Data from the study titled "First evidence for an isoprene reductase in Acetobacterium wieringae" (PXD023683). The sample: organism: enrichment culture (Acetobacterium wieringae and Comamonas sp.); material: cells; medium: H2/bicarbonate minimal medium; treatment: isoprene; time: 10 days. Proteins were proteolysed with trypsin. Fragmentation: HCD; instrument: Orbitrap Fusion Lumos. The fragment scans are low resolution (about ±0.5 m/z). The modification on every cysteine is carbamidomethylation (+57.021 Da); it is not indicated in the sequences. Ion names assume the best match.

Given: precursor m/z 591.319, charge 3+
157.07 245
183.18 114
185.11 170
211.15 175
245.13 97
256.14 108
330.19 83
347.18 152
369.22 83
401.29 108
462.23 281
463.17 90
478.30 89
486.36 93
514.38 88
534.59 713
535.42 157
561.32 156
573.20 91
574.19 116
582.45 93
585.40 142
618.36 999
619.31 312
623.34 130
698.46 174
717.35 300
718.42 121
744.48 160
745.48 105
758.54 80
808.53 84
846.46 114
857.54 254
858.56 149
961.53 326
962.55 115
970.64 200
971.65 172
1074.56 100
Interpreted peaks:
157.07 → a2 or y1-H2O
185.11 → b2
256.14 → b3
330.19 → y3-NH3
347.18 → y3
369.22 → b4
462.23 → y4
463.17 → y4 iso1
561.32 → y5
618.36 → y6
619.31 → y6 iso1
698.46 → b7
717.35 → y7
718.42 → y7 iso1
846.46 → y8
961.53 → y9
962.55 → y9 iso1
1074.56 → y10
Candidate peptides:
1) AIALTDLIDEVGVDATR (0.99)
PTMs: none
Share of listed intensity explained: 54%
Bonds covered: 11 of 16
Stretches of unproven order: A1-I2, T5-L7, A15-R17